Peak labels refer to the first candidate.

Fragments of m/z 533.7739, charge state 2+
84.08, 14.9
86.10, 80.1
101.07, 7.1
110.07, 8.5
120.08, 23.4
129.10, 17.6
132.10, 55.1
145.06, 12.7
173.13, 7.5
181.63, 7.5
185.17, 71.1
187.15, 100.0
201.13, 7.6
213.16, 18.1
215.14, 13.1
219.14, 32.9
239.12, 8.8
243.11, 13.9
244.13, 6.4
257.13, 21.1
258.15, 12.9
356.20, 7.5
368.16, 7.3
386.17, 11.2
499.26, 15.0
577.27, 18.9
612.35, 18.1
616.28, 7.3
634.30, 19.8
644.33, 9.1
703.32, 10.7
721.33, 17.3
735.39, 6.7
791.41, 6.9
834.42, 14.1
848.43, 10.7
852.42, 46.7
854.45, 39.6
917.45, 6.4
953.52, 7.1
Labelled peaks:
84.08: Imm-K-NH3
86.10: Imm-L/I
120.08: Imm-F
132.10: y1
145.06: int. GS
187.15: a2
201.13: y2-H2O
215.14: b2
219.14: y2
244.13: int. KD
258.15: y3-H2O
644.33: b6
791.41: b7
834.42: y8-H2O
848.43: b8
852.42: y8
917.45: b9-H2O
Likeliest peptide: TIKDEGFGSL - 0.99
Molecular formula: C47H75N11O17; Mass error: -0.9 ppm; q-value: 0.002; Cleavage: one end was not made by the enzyme

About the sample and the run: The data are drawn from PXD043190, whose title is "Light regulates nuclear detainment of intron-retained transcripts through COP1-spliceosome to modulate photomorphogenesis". Source organism: Arabidopsis thaliana. Recorded for this sample: genotype: DCS1 overexpression (YFP tag); treatment: immunoprecipitation bait DCS1 (YFP tag). The protein sample was treated with trypsin for digestion. Setup: Orbitrap Fusion, HCD.